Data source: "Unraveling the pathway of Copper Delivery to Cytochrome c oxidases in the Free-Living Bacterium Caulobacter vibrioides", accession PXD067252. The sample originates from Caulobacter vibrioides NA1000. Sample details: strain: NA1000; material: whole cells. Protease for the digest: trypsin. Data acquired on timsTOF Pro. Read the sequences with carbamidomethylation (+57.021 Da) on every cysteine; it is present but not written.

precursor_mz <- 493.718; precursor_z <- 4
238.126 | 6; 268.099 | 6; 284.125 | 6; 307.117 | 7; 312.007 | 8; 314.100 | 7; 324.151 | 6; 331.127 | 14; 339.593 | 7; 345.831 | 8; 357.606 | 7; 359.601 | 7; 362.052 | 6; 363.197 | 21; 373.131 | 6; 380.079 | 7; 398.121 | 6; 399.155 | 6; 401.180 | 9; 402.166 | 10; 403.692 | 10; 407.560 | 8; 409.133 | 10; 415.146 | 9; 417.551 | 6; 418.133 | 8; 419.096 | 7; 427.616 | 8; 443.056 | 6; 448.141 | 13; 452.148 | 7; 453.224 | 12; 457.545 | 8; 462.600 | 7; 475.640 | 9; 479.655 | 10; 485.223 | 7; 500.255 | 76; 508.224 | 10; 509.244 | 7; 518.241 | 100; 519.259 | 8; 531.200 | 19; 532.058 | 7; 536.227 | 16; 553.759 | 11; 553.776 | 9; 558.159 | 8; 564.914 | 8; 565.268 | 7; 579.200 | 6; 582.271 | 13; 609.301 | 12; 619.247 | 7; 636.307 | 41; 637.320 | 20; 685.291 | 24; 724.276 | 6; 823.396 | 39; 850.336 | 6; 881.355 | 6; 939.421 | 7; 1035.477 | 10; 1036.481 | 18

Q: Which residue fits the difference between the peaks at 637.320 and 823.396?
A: The distance between the peaks is 186.076, which fits the residue mass of tryptophan (W), 186.079.

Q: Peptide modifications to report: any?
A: No.

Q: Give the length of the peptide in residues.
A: 17 amino acid residues.

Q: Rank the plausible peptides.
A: ASNEEATYAPDWHHSTR
Chance of being right: 0.99

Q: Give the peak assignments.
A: {"518.241": "y8^2", "500.255": "y4", "823.396": "y6", "685.291": "b7-H2O", "363.197": "y3", "637.320": "y5", "531.200": "b5", "536.227": "int. PDWH", "331.127": "int. SNE", "553.759": "y9^2", "403.692": "y6-NH3^2", "1035.477": "y8", "402.166": "b4", "457.545": "y11^3", "345.831": "y8^3", "509.244": "y8-H2O^2", "284.125": "int. APD"}

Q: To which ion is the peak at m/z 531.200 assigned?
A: The peak at m/z 531.200 comes from b5, that is, the first 5 residues (ASNEE), charge 1+.

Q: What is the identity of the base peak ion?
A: The peak at m/z 518.241 is the ion y8^2, which here means the last 8 residues (PDWHHSTR), charge 2+.

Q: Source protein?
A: Ubiquinol oxidase subunit 2 (qoxA, A0A0H3C994), residues 75 to 91.

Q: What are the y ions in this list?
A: y3, y4, y5, y6, y8, y9 and y11.